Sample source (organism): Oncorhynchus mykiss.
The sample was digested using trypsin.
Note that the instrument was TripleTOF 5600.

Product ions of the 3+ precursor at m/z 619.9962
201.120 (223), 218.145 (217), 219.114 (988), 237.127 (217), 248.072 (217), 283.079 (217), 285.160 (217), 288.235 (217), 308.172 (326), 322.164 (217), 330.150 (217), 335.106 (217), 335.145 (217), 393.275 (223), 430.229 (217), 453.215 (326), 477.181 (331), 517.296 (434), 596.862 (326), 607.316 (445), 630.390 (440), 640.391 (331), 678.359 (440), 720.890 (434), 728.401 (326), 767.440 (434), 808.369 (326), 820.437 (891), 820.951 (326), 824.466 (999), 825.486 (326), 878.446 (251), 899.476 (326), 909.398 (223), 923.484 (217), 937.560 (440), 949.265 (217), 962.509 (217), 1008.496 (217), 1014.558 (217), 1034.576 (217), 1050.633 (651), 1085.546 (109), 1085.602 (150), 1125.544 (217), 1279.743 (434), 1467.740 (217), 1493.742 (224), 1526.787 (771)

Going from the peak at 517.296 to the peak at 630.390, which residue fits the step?
Peak-to-peak difference 113.094; matches leucine or isoleucine (L/I), residue mass 113.084.

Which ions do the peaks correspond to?
y5 517.30, y6 +L 630.39, y7 +H 767.44, y8 +G 824.47, y9 +L 937.56, y10 +L 1050.63, y12^2 +AA 596.86, y13 +S 1279.74, y15 +SC[Carbamidomethyl] 1526.79, y16^2 +L 820.44, b2 +FA 219.11, b8 808.37, y2-NH3 201.12, int SC[Carbamidomethyl] 248.07, int LGH 308.17, int SC[Carbamidomethyl]S 335.11

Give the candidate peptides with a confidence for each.
FALSC[Carbamidomethyl]SAALLGHLGEIAK, probability 90%

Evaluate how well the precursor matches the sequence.
Against the calculated m/z of 620.0012, the error is -8.1 ppm.

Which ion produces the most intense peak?
mz=824.466; ion=y8; description=the last 8 residues (GHLGEIAK), charge 1+

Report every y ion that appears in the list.
y5, y6, y7, y8, y9, y10, y12, y13, y15 and y16.